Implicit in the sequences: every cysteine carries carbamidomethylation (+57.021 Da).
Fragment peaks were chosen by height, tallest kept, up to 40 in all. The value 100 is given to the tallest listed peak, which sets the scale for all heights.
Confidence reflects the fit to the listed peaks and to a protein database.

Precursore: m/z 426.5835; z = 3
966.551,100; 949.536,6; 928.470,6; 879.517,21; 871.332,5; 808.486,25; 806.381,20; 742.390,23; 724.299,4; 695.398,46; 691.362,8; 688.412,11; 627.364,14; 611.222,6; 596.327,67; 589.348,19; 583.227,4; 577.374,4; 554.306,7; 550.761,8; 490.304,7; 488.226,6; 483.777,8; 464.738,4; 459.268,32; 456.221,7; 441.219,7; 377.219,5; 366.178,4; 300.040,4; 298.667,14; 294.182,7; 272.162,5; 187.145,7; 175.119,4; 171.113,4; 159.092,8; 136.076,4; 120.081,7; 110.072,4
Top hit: PTISALVHGLNR, very high
Chemical formula: C56H96N18O16; Precursor mass error: +2.7 ppm; Protein: 26S proteasome non-ATPase subunit, putative (BN1205_017070, B9PHM3); Species: Toxoplasma gondii
Ion assignments: {"H immonium": 110.07, "a2": 171.11, "y1": 175.12, "int. ISA": 272.16, "b3-H2O": 294.18, "y5 2+": 298.67, "y4": 459.27, "y9 2+": 483.78, "y5": 596.33, "y6": 695.40, "y7": 808.49, "y8": 879.52, "y9": 966.55}

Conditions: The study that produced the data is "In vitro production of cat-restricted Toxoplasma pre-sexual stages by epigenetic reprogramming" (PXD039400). Species listed for the study: Homo sapiens and Toxoplasma gondii RH. The sample: strain: RH AP2XII-1 mAID / AP2XI-2 mAID; material: infected human foreskin fibroblast cells; genotype: AP2XII-1 and AP2XI-2 conditional double knockdown (auxin-inducible degron); treatment: indole-3-acetic acid (AP2 depletion); time: 48 h; medium: DMEM with 10% fetal bovine serum. Protein digestion was performed with trypsin. Mass spectrometer used: Q Exactive HF.